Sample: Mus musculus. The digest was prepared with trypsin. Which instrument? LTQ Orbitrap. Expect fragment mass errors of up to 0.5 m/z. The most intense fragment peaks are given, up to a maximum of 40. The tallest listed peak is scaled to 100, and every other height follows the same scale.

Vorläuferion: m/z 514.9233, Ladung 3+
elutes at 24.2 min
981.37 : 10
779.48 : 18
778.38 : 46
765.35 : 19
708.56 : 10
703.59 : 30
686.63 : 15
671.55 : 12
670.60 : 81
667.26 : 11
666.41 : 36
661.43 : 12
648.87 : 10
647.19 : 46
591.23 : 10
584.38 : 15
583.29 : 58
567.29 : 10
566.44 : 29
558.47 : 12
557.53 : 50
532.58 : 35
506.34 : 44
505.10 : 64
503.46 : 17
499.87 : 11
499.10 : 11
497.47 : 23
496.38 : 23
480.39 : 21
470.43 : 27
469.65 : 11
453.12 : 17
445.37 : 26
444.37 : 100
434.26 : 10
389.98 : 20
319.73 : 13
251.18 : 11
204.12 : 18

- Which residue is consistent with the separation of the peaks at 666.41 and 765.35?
  The interval measures 98.94 and matches valine (V), residue mass 99.07.

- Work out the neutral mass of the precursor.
  A neutral mass of 1541.748 Da follows from (m/z − 1.00728) × 3.

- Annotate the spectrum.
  {"204.12": "y2", "251.18": "b2", "389.98": "y7^2", "434.26": "y4", "532.58": "y9^2", "647.19": "y11^2", "661.43": "b11-18^2", "666.41": "b5", "667.26": "b5 13C", "670.60": "b11^2", "703.59": "y12^2", "765.35": "b6", "778.38": "y7", "779.48": "y7 13C", "981.37": "b8"}

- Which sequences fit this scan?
  HINDWVSEKTEGK
Conf.: high

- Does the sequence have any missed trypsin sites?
  1: after K9.

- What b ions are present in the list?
  b2, b5, b6, b8 and b11.

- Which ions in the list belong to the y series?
  y2, y4, y7, y9, y11 and y12.